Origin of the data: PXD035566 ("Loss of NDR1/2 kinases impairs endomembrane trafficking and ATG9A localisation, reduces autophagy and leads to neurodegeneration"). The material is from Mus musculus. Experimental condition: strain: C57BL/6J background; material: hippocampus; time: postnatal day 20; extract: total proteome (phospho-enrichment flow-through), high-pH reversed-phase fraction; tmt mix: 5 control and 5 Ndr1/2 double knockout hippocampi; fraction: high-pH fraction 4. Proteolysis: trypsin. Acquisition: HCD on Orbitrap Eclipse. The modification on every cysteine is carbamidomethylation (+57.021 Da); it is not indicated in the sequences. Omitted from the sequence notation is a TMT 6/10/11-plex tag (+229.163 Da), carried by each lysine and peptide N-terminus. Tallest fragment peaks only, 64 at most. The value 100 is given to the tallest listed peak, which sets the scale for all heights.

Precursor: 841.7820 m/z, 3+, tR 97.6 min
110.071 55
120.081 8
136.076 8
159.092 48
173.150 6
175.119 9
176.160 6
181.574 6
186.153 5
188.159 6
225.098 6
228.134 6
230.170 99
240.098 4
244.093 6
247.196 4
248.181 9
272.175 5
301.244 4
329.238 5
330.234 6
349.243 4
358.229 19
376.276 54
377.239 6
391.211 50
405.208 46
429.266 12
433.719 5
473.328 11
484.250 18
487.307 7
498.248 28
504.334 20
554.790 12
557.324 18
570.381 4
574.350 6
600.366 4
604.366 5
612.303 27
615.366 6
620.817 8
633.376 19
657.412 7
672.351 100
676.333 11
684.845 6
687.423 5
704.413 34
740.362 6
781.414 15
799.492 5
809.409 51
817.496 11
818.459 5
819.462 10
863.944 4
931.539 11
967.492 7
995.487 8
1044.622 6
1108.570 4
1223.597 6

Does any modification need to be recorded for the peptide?
None to report.

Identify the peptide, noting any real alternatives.
QAQDHWLDQQLNIAEQK
Match confidence: 99%

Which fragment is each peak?
110.071: H immonium
159.092: W immonium
228.134: LN internal
230.170: whole tag
244.093: QD internal
330.234: a1
358.229: b1
376.276: y1
405.208: b5++
429.266: b2
484.250: QQLN internal
487.307: y2-NH3
498.248: b6++
504.334: y2
554.790: b7++
557.324: b3
612.303: b8++
615.366: y3-H2O
633.376: y3
672.351: b4
676.333: b9++
704.413: y4
740.362: b10++
781.414: a5
799.492: y5-H2O
809.409: b5
817.496: y5
931.539: y6
967.492: a6
995.487: b6
1044.622: y7
1108.570: b7
1223.597: b8

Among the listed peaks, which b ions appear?
b1, b2, b3, b4, b5, b6, b7, b8, b9 and b10.

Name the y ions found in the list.
y1, y2, y3, y4, y5, y6 and y7.

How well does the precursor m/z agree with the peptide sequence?
The error is -1.6 ppm, given a calculated m/z of 841.7834.